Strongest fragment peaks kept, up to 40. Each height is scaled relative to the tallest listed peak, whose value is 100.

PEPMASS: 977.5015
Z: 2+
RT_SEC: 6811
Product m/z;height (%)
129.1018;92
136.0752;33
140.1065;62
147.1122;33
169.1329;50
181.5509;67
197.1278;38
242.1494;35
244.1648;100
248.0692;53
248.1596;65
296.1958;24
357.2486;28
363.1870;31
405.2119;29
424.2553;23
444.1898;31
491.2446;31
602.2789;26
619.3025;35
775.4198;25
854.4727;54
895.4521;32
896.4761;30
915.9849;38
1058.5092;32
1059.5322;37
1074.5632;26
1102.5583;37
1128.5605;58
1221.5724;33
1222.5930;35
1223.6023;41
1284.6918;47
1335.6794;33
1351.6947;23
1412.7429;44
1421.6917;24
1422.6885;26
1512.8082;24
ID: K[+56.0262]YGKSLYYYIQQDTK (prob. 0.60) or KYGK[+56.0262]SLYYYIQQDTK (prob. 0.25)
These differ only in where the modification sits.
Peak annotations, assuming the first: y1-H2O 129.10 | immonium Y 136.08 | y1 147.11 | y2 248.16 | y3 363.19 | b3 405.21 | y4 491.24 | y5-NH3 602.28 | y5 619.30 | y7 895.45 | b7 896.48 | y8 1058.51 | y9 1221.57 | b10 1335.68 | y11 1421.69 | y11 iso1 1422.69

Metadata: The study's record names Escherichia coli and Homo sapiens. Experimental condition: strain: A549; material: cells; treatment: 4% formaldehyde fixation; dose: 1 mM labeling reagent; time: 30 min labeling; medium: Ham's F-12K with 10% FBS. Peptides were generated by digestion with trypsin. The mass spectrometer used was Orbitrap Eclipse, with HCD as the fragmentation method.